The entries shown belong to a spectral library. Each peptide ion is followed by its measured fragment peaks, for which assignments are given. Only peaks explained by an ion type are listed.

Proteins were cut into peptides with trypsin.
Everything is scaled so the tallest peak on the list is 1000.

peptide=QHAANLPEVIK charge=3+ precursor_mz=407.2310
[86.096] 1000 imm(L/I)
[87.055] 37 imm(N)
[101.071] 50 a1+
[102.055] 37 imm(E)
[110.071] 47 imm(H)
[129.102] 149 y1-H2O+
[130.086] 100 y1-NH3+
[147.113] 210 y1+
[199.107] 16 internal PE-CO
[227.102] 111 internal PE
[248.114] 31 b2-H2O+
[249.097] 44 b2-NH3+
[260.196] 100 y2+
[320.135] 35 b3-NH3+
[326.171] 133 internal PEV
[359.266] 47 y3+
[391.172] 30 b4-NH3+
[488.307] 32 y4+
[504.232] 51 b5-H2O+
[505.217] 65 b5-NH3+
[522.242] 59 b5+
[585.361] 108 y5+
Assignment confidence: high

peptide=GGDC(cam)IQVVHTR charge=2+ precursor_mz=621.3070
[86.096] 445 imm(L/I)
[133.042] 145 imm(C(cam))
[390.106] 487 b4+
[413.222] 528 y3+
[512.296] 709 y4+
[611.359] 830 y5+
[739.420] 1000 y6+
[852.503] 219 y7+
Assignment confidence: high